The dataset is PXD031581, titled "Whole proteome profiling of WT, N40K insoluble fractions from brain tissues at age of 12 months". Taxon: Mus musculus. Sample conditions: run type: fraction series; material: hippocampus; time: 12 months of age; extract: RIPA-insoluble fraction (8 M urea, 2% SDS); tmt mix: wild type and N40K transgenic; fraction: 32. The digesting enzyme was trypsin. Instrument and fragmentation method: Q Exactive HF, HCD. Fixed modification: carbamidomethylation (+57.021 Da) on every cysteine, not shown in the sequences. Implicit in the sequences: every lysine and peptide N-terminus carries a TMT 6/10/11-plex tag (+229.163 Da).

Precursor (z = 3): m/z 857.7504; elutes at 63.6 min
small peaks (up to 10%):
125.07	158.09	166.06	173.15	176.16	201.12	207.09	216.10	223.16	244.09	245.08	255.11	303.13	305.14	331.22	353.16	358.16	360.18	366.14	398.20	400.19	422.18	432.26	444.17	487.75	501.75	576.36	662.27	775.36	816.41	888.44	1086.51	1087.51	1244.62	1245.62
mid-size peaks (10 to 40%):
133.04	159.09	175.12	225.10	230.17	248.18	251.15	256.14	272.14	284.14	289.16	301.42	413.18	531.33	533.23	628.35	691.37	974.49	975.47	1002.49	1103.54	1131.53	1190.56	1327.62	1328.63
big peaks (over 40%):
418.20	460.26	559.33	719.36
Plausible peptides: {"TEVCPWEIHSQSLLEDENR": "99%"}
PTMs: only the fixed ones
Formula: C107[13C]4H172N29[15N]O38S
Calculated monoisotopic mass: 2570.2274 Da
Mass error: +0.8 ppm
Intensity explained: 88%
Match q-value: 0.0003
From protein: Metabotropic glycine receptor (Gpr158, Q8C419)
Taxon: Mus musculus
Observed mass: 2570.229 Da
Stretches of unproven order: none
Explained peaks: immonium C(cam) 133.04; y1-17 158.09; immonium W 159.09; y1 175.12; int. SL 201.12; int. HS-18 207.09; int. SQ 216.10; int. IH-28 223.16; int. HS 225.10; tag ion 230.17; int. EN 244.09; int. ED 245.08; int. IH 251.15; int. PW-28 256.14; y2-17 272.14; int. PW 284.14; y2 289.16; int. SQS 303.13; b1 331.22; int. HSQ 353.16; int. LED 358.16; y3-18 400.19; int. PWE 413.18; y3 418.20; a2 432.26; int. CPW 444.17; b2 460.26; a3 531.33; y4 533.23; b3 559.33; y5 662.27; a4 691.37; b4 719.36; y6 775.36; b5 816.41; y7 888.44; a6 974.49; y8 975.47; b6 1002.49; y9-17 1086.51; y9-17 M+1 1087.51; y9 1103.54; b7 1131.53; y10 1190.56; b8 1244.62; b8 M+1 1245.62; y11 1327.62; y11 M+1 1328.63